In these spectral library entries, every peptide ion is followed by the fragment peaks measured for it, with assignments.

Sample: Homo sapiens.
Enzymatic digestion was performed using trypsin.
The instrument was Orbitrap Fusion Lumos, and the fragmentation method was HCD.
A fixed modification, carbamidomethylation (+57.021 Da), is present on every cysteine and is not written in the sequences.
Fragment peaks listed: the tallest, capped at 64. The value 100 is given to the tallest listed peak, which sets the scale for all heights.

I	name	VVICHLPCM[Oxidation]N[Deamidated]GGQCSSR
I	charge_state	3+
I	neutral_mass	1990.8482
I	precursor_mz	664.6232
171.076 ; intensité 6
171.149 ; intensité 97 [a2]
175.119 ; intensité 10 [y1]
199.144 ; intensité 45 [b2]
199.180 ; intensité 8
223.155 ; intensité 9 [internal HL-CO]
226.119 ; intensité 5
251.150 ; intensité 16 [internal HL]
258.091 ; intensité 5 [internal PC]
262.151 ; intensité 5 [y2]
298.097 ; intensité 22 [internal CH]
320.172 ; intensité 9
349.183 ; intensité 10 [y3]
411.181 ; intensité 83 [internal ICH]
439.176 ; intensité 16
496.270 ; intensité 12
509.214 ; intensité 21 [y4]
510.250 ; intensité 5 [internal VICH]
520.153 ; intensité 7 [internal PCM[Oxidation]N[Deamidated]]
524.265 ; intensité 39 [internal ICHL]
535.286 ; intensité 21
548.251 ; intensité 6
548.753 ; intensité 10
603.735 ; intensité 9 [y11-CH4SO++]
609.318 ; intensité 12 [b5]
623.333 ; intensité 12
635.734 ; intensité 24 [y11++]
636.382 ; intensité 12
637.277 ; intensité 6 [y5]
646.295 ; intensité 6
647.314 ; intensité 10
692.275 ; intensité 7 [y12++]
694.294 ; intensité 21 [y6]
722.402 ; intensité 23 [b6]
751.315 ; intensité 75 [y7]
760.806 ; intensité 16 [y13++]
808.821 ; intensité 9 [y14-CH4SO++]
814.396 ; intensité 6
820.337 ; intensité 8
840.820 ; intensité 16 [y14++]
848.331 ; intensité 6 [y8-H2O]
849.320 ; intensité 7 [y8-NH3]
865.363 ; intensité 18 [y15-CH4SO++]
866.343 ; intensité 63 [y8]
880.416 ; intensité 5
888.858 ; intensité 5 [y15-NH3++]
897.363 ; intensité 39 [y15++]
914.898 ; intensité 5 [y16-CH4SO++]
937.440 ; intensité 6
946.895 ; intensité 11 [y16++]
949.378 ; intensité 12 [y9-CH4SO]
979.485 ; intensité 6 [b8]
1013.377 ; intensité 14 [y9]
1043.408 ; intensité 6
1096.497 ; intensité 6
1100.501 ; intensité 10
1109.411 ; intensité 5 [y10-CH4SO]
1173.407 ; intensité 5 [y10]
1188.452 ; intensité 7
1206.461 ; intensité 66 [y11-CH4SO]
1252.448 ; intensité 10 [y11-H2O]
1270.459 ; intensité 100 [y11]
1319.543 ; intensité 8 [y12-CH4SO]
1383.541 ; intensité 13 [y12]
Assignment confidence: 0.99

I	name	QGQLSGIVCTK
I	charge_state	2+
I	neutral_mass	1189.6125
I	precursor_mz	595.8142
127.087 ; intensité 29
129.102 ; intensité 7 [y1-H2O]
136.076 ; intensité 5
147.113 ; intensité 7 [y1]
155.082 ; intensité 16
168.077 ; intensité 6 [b2-H2O]
171.076 ; intensité 10
175.119 ; intensité 6
186.087 ; intensité 12 [b2]
186.124 ; intensité 6
201.123 ; intensité 7 [internal LS]
233.132 ; intensité 17
248.161 ; intensité 8 [y2]
268.129 ; intensité 7
297.120 ; intensité 64 [b3-NH3]
299.172 ; intensité 7 [internal GQL]
314.146 ; intensité 18 [b3]
325.151 ; intensité 5
339.167 ; intensité 13
344.691 ; intensité 6
358.173 ; intensité 20
382.209 ; intensité 7
408.191 ; intensité 31 [y3]
409.221 ; intensité 5 [b4-H2O]
410.204 ; intensité 10 [b4-NH3]
479.226 ; intensité 6
494.269 ; intensité 6 [y9-H2O++]
497.236 ; intensité 9 [b5-NH3]
507.260 ; intensité 29 [y4]
515.276 ; intensité 6
536.248 ; intensité 6
538.589 ; intensité 8
538.923 ; intensité 10
541.227 ; intensité 6
577.275 ; intensité 7
578.258 ; intensité 16
578.296 ; intensité 13
586.809 ; intensité 100 [precursor-H2O++]
618.285 ; intensité 21
620.344 ; intensité 8 [y5]
622.306 ; intensité 15
677.366 ; intensité 54 [y6]
688.374 ; intensité 11
715.339 ; intensité 15
733.890 ; intensité 11
734.392 ; intensité 29
746.388 ; intensité 5 [y7-H2O]
758.855 ; intensité 6
760.360 ; intensité 5
764.398 ; intensité 82 [y7]
772.360 ; intensité 11
811.428 ; intensité 5
815.417 ; intensité 8
816.431 ; intensité 13
817.382 ; intensité 9
831.400 ; intensité 8
877.482 ; intensité 35 [y8]
912.444 ; intensité 7
929.416 ; intensité 13
931.430 ; intensité 13
944.484 ; intensité 7
1005.541 ; intensité 8 [y9]
1062.562 ; intensité 9 [y10]
1072.542 ; intensité 6
Assignment confidence: 0.99

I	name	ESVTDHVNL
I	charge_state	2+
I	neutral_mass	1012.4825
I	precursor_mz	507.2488
101.071 ; intensité 10
102.055 ; intensité 17 [a1]
110.071 ; intensité 31 [imm(H)]
120.081 ; intensité 81
129.102 ; intensité 35
132.102 ; intensité 26 [y1]
136.075 ; intensité 61
147.113 ; intensité 14
171.076 ; intensité 18
175.119 ; intensité 26
183.149 ; intensité 12
189.087 ; intensité 18 [a2]
199.071 ; intensité 31 [b2-H2O]
201.123 ; intensité 12
217.082 ; intensité 18 [b2]
225.098 ; intensité 11
229.118 ; intensité 13 [y2-NH3]
235.107 ; intensité 9
246.144 ; intensité 13 [y2]
252.134 ; intensité 12
253.094 ; intensité 9
270.123 ; intensité 14
270.144 ; intensité 14
280.129 ; intensité 9
298.139 ; intensité 20 [b3-H2O]
305.160 ; intensité 10
322.187 ; intensité 12
352.161 ; intensité 19 [internal DHV]
354.141 ; intensité 36 [internal TDH]
393.247 ; intensité 9
399.185 ; intensité 13 [b4-H2O]
406.172 ; intensité 10
409.219 ; intensité 64
425.214 ; intensité 12
453.209 ; intensité 43 [internal VTDH]
466.204 ; intensité 9 [internal DHVN]
467.188 ; intensité 9
480.256 ; intensité 100
482.272 ; intensité 13 [y4]
497.706 ; intensité 9
500.225 ; intensité 14
552.278 ; intensité 14
567.252 ; intensité 26
568.239 ; intensité 23
581.280 ; intensité 12
597.299 ; intensité 20 [y5]
599.296 ; intensité 9
623.281 ; intensité 10
627.324 ; intensité 47
651.273 ; intensité 32 [b6-H2O]
666.322 ; intensité 9
680.339 ; intensité 9 [y6-H2O]
681.321 ; intensité 17 [y6-NH3]
698.276 ; intensité 12
698.346 ; intensité 65 [y6]
724.316 ; intensité 16
742.352 ; intensité 11
750.341 ; intensité 21 [b7-H2O]
797.415 ; intensité 20 [y7]
802.406 ; intensité 10
835.347 ; intensité 9
864.385 ; intensité 32 [b8-H2O]
865.371 ; intensité 55 [b8-NH3]
894.347 ; intensité 27
Assignment confidence: 0.99

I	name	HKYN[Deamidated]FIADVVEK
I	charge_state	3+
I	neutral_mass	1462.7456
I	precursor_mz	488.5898
129.102 ; intensité 13 [y1-H2O]
130.086 ; intensité 8 [y1-NH3]
136.076 ; intensité 17 [imm(Y)]
143.118 ; intensité 8
147.113 ; intensité 17 [y1]
171.077 ; intensité 9
175.119 ; intensité 8
187.144 ; intensité 5
199.181 ; intensité 48
201.124 ; intensité 5
213.087 ; intensité 5
227.175 ; intensité 19
231.113 ; intensité 6
233.165 ; intensité 21 [internal FI-CO]
236.638 ; intensité 5
242.150 ; intensité 5
249.627 ; intensité 31
258.145 ; intensité 10 [y2-H2O]
260.198 ; intensité 5
261.160 ; intensité 8 [internal FI]
263.624 ; intensité 7 [b4-H2O++]
266.161 ; intensité 10 [b2]
272.630 ; intensité 43 [b4++]
276.156 ; intensité 12 [y2]
284.161 ; intensité 7
286.140 ; intensité 10 [internal ADV]
299.140 ; intensité 5
306.661 ; intensité 16
332.166 ; intensité 9
344.198 ; intensité 4
346.164 ; intensité 12 [b5++]
353.219 ; intensité 5
375.225 ; intensité 14 [y3]
379.704 ; intensité 9
388.708 ; intensité 26
400.985 ; intensité 5
402.706 ; intensité 5 [b6++]
403.730 ; intensité 15
418.995 ; intensité 5
460.256 ; intensité 18
472.257 ; intensité 6
474.293 ; intensité 17 [y4]
495.738 ; intensité 8 [b8++]
533.304 ; intensité 13
539.290 ; intensité 7
544.252 ; intensité 22 [b4]
589.319 ; intensité 20 [y5]
596.316 ; intensité 9
598.330 ; intensité 7
612.315 ; intensité 5
639.335 ; intensité 22
645.358 ; intensité 5
646.387 ; intensité 8
652.367 ; intensité 5
660.357 ; intensité 79 [y6]
673.310 ; intensité 5 [b5-H2O]
691.321 ; intensité 20 [b5]
745.456 ; intensité 4
748.426 ; intensité 4
752.419 ; intensité 100
763.403 ; intensité 5
773.440 ; intensité 23 [y7]
865.504 ; intensité 9
920.509 ; intensité 25 [y8]
Assignment confidence: 0.95

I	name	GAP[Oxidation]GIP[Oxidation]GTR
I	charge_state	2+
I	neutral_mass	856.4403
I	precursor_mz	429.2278
91.057 ; intensité 4
98.984 ; intensité 2
100.112 ; intensité 2
101.071 ; intensité 8 [a2]
102.055 ; intensité 1
112.087 ; intensité 1 [imm(R-NH3)]
115.087 ; intensité 1
120.081 ; intensité 1
127.087 ; intensité 2
129.066 ; intensité 4 [b2]
129.102 ; intensité 3
131.081 ; intensité 1
143.081 ; intensité 5 [internal P[Oxidation]G-CO]
147.113 ; intensité 1
155.082 ; intensité 1
157.134 ; intensité 1
158.093 ; intensité 2 [y1-NH3]
167.055 ; intensité 12
171.076 ; intensité 41 [internal P[Oxidation]G]
175.119 ; intensité 6 [y1]
178.225 ; intensité 2
186.124 ; intensité 3
188.103 ; intensité 3
191.118 ; intensité 1
195.076 ; intensité 1
204.134 ; intensité 1
208.953 ; intensité 2
223.621 ; intensité 4 [y4++]
225.043 ; intensité 2
231.098 ; intensité 1
241.082 ; intensité 1
256.166 ; intensité 9
266.172 ; intensité 1
274.187 ; intensité 5
280.164 ; intensité 1 [y5++]
284.161 ; intensité 15 [internal P[Oxidation]GI]
299.135 ; intensité 3 [b4]
326.587 ; intensité 1
329.193 ; intensité 2
333.188 ; intensité 4 [y3]
341.018 ; intensité 2
342.997 ; intensité 2
359.029 ; intensité 64
365.198 ; intensité 41 [y7++]
384.198 ; intensité 1
384.225 ; intensité 2 [a5]
412.219 ; intensité 1 [b5]
446.236 ; intensité 100 [y4]
479.788 ; intensité 1
499.288 ; intensité 1
559.319 ; intensité 8 [y5]
575.242 ; intensité 1
616.341 ; intensité 23 [y6]
629.337 ; intensité 2
685.385 ; intensité 2
729.388 ; intensité 21 [y7]
742.416 ; intensité 1
Assignment confidence: 0.90

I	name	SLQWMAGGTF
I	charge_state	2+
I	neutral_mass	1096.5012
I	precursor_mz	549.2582
104.053 ; intensité 6 [imm(M)]
110.071 ; intensité 4
120.081 ; intensité 74 [imm(F)]
129.066 ; intensité 4 [internal AG]
129.102 ; intensité 6
130.065 ; intensité 5
131.082 ; intensité 7 [internal GT-CO]
136.076 ; intensité 6
159.076 ; intensité 9 [internal GT]
159.092 ; intensité 12 [imm(W)]
166.086 ; intensité 100 [y1]
170.092 ; intensité 5
171.076 ; intensité 5
173.128 ; intensité 88 [a2]
175.119 ; intensité 4
186.087 ; intensité 5 [internal AGG]
201.123 ; intensité 36 [b2]
216.098 ; intensité 15 [internal GGT]
218.150 ; intensité 4
241.129 ; intensité 7
242.150 ; intensité 7 [internal LQ]
249.123 ; intensité 29 [y2-H2O]
259.140 ; intensité 6
267.134 ; intensité 32 [y2]
269.124 ; intensité 15
287.135 ; intensité 25 [internal AGGT]
287.151 ; intensité 8 [internal QW-CO]
290.132 ; intensité 7 [internal WM-CO]
297.134 ; intensité 5
298.118 ; intensité 6
306.145 ; intensité 24 [y3-H2O]
311.171 ; intensité 7 [b3-H2O]
315.145 ; intensité 14 [internal QW]
318.127 ; intensité 12 [internal WM]
329.182 ; intensité 49 [b3]
339.203 ; intensité 6
363.166 ; intensité 55 [y4-H2O]
367.197 ; intensité 12
389.164 ; intensité 6 [internal WMA]
400.165 ; intensité 5
416.193 ; intensité 7
418.176 ; intensité 6
429.159 ; intensité 16
431.189 ; intensité 9
434.203 ; intensité 47 [y5-H2O]
446.185 ; intensité 11 [internal QWM]
452.214 ; intensité 14 [y5]
487.265 ; intensité 5 [a4]
497.250 ; intensité 5 [b4-H2O]
500.197 ; intensité 5
515.260 ; intensité 23 [b4]
565.243 ; intensité 17 [y6-H2O]
583.254 ; intensité 7 [y6]
586.242 ; intensité 5
603.319 ; intensité 4
628.291 ; intensité 5 [b5-H2O]
646.300 ; intensité 10 [b5]
717.337 ; intensité 5 [b6]
731.378 ; intensité 12
751.321 ; intensité 12 [y7-H2O]
831.379 ; intensité 6 [b8]
861.370 ; intensité 5
862.359 ; intensité 8
879.378 ; intensité 6 [y8-H2O]
Assignment confidence: 0.99